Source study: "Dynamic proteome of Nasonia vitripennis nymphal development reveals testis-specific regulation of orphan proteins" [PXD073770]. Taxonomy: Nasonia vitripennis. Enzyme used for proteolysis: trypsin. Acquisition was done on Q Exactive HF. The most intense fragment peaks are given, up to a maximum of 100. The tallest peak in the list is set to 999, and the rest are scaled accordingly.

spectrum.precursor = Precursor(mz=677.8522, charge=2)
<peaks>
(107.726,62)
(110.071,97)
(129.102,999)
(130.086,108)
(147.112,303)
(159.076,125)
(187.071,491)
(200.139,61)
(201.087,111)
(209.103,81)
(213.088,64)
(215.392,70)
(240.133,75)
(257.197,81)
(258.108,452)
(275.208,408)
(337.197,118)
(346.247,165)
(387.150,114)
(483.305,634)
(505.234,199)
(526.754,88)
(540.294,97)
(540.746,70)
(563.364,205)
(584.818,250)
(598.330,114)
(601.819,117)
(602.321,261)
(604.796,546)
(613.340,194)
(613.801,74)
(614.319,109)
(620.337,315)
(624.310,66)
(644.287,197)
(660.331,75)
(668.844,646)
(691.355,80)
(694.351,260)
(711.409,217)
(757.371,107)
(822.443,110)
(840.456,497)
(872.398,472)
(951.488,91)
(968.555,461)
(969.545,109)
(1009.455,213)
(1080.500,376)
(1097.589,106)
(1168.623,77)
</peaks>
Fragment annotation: y1 at 147.112, y2 at 275.208, y3 at 346.247, y4 at 483.305, y5 at 598.330, y6 at 711.409, y7 at 840.456, y8 at 968.555, y9 at 1097.589, y10 at 1168.623, y10^2 at 584.818, y11^2 at 620.337, b2 at 187.071, b3 at 258.108, b4 at 387.150, b6 at 644.287, b7 at 757.371, b8 at 872.398, b9 at 1009.455, b9^2 at 505.234, b10 at 1080.500, b10^2 at 540.746, b11^2 at 604.796, y1-H2O at 129.102, y1-NH3 at 130.086, y2-H2O at 257.197, y7-H2O at 822.443, y9-H2O^2 at 540.294, a2 at 159.076, prec-H2O^2 at 668.844, internal-AK at 200.139, internal-AE at 201.087, internal-HA at 209.103, internal-HAK at 337.197, imm H at 110.071
Shortlist:
  DAAEKEIDHAKK (prob. 99%)
Modified residues: none
Molecular formula: C57H95N17O21
Intensity explained: 82%
Bond coverage: 11 of 11
Neutral mass: 1353.690 Da
Residues the ladder does not order: none